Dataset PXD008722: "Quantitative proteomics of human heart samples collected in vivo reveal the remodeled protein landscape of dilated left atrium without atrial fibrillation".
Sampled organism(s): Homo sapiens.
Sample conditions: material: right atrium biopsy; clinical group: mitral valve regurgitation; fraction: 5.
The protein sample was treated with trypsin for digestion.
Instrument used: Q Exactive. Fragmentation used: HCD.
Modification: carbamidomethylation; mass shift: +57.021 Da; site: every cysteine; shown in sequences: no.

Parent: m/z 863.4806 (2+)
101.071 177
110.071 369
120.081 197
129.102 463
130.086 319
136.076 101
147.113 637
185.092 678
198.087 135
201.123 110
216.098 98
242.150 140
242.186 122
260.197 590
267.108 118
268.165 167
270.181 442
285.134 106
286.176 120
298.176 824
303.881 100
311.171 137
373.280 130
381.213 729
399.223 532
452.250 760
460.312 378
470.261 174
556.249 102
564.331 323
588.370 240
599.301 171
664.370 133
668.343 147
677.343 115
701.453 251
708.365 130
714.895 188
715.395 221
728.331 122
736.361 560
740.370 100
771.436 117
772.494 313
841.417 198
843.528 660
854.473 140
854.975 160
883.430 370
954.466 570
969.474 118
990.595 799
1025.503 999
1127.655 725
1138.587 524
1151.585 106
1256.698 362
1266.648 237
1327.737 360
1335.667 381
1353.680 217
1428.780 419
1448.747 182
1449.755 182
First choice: (ac)-AALTAEHFAALQSLLK
Match confidence: 99%
Modified residues: acetylation on the N-terminus
Precursor error: +0.3 ppm
Matched intensity: 95%
Peaks accounted for:
- 147.113: y1
- 260.197: y2
- 373.280: y3
- 460.312: y4
- 588.370: y5
- 701.453: y6
- 772.494: y7
- 843.528: y8
- 990.595: y9
- 1127.655: y10
- 564.331: y10(2+)
- 1256.698: y11
- 1327.737: y12
- 664.370: y12(2+)
- 1428.780: y13
- 714.895: y13(2+)
- 771.436: y14(2+)
- 185.092: b2
- 298.176: b3
- 399.223: b4
- 470.261: b5
- 599.301: b6
- 736.361: b7
- 883.430: b8
- 954.466: b9
- 1025.503: b10
- 1138.587: b11
- 1266.648: b12
- 1353.680: b13
- 677.343: b13(2+)
- 129.102: y1-18
- 130.086: y1-17
- 242.186: y2-18
- 381.213: b4-18
- 452.250: b5-18
- 1335.667: b13-18
- 668.343: b13-18(2+)
- 1448.747: b14-18
- 270.181: a3
- 708.365: a7
- 854.473: parent-18(2+)
- 198.087: internal-QS-18
- 201.123: internal-SL
- 216.098: internal-QS
- 242.150: internal-LQ
- 267.108: internal-EH
- 268.165: internal-ALT-18
- 285.134: internal-HF
- 286.176: internal-ALT
- 101.071: immonium Q
- 110.071: immonium H
- 120.081: immonium F
- 715.395: y13(2+) M+1
- 854.975: parent-18(2+) M+1
- 1449.755: b14-18 M+1